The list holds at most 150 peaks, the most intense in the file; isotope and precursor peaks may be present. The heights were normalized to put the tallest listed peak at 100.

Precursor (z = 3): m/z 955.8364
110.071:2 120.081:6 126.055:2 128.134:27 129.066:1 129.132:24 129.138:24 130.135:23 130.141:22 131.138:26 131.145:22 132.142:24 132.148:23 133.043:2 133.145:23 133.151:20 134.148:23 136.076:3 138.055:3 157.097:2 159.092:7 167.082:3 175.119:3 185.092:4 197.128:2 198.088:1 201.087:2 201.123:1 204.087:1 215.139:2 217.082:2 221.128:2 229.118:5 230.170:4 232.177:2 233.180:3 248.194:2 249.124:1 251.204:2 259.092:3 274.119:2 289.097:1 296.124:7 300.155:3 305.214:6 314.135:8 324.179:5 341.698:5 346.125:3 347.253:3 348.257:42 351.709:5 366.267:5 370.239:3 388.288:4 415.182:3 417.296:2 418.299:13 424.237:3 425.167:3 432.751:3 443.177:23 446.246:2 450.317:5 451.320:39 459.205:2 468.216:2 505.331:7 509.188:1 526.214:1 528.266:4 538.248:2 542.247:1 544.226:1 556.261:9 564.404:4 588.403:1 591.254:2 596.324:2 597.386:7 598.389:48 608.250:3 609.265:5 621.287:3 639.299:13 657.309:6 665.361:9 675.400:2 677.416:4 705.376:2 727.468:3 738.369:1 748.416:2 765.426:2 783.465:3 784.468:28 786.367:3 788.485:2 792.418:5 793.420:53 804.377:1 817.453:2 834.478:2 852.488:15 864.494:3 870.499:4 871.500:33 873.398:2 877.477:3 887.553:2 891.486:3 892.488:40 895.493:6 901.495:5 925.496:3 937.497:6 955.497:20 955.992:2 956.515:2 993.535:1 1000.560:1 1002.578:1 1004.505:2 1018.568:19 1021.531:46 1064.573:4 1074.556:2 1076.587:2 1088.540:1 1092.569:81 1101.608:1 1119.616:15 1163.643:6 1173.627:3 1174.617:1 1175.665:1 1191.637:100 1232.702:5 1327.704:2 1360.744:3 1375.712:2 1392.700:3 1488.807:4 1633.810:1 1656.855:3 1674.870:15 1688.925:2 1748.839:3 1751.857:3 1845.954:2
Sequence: [TMTpro]-ISC[Carbamidomethyl]QVEAVPSEELTFSWFK[TMTpro] (confident, 99%)
Bond coverage: 16 of 18 | Observed mass: 2864.487 Da | Order not fixed by the main ion series: P9-S10
Peak assignments: 120.08 F immonium | 128.13 tag reporter | 129.13 tag reporter | 129.14 tag reporter | 130.14 tag reporter | 130.14 tag reporter | 131.14 tag reporter | 131.15 tag reporter | 132.14 tag reporter | 132.15 tag reporter | 133.04 C(cam) immonium | 133.15 tag reporter | 133.15 tag reporter | 134.15 tag reporter | 157.10 internal PS-CO | 159.09 W immonium | 167.08 internal PS-H2O | 185.09 internal PS | 197.13 internal VP | 201.09 internal EA | 201.12 internal VE-CO | 215.14 internal LT | 217.08 internal SE | 221.13 internal TF-CO | 229.12 internal VE | 249.12 internal TF | 259.09 internal EE | 274.12 internal SW | 289.10 internal C[Carbamidomethyl]Q | 296.12 internal PSE-H2O | 300.16 internal VEA | 305.21 tag ion | 314.14 internal PSE | 346.13 internal SEE | 418.30 b1 | 443.18 internal PSEE | 451.32 y1 | 459.21 internal SEEL | 505.33 b2 | 556.26 internal PSEEL | 598.39 y2 | 657.31 internal PSEELT | 665.36 b3 | 765.43 a4 | 784.47 y3 | 793.42 b4 | 864.49 a5 | 871.50 y4 | 892.49 b5 | 993.54 a6 | 1000.56 y5-H2O | 1004.51 b6-NH3 | 1018.57 y5 | 1021.53 b6 | 1064.57 a7 | 1074.56 b7-H2O | 1092.57 b7 | 1101.61 y6-H2O | 1119.62 y6 | 1163.64 a8 | 1173.63 b8-H2O | 1191.64 b8 | 1232.70 y7 | 1375.71 b10 | 1633.81 b12 | 1656.86 y11-H2O | 1674.87 y11

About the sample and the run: The sample analysed here came from Rattus norvegicus. Sample details: material: hippocampus; time: aged (70 weeks old at start); tmt mix: ethanol gavage and water gavage rats; fraction: 7. Proteins were cut into peptides with trypsin. Run on Q Exactive HF.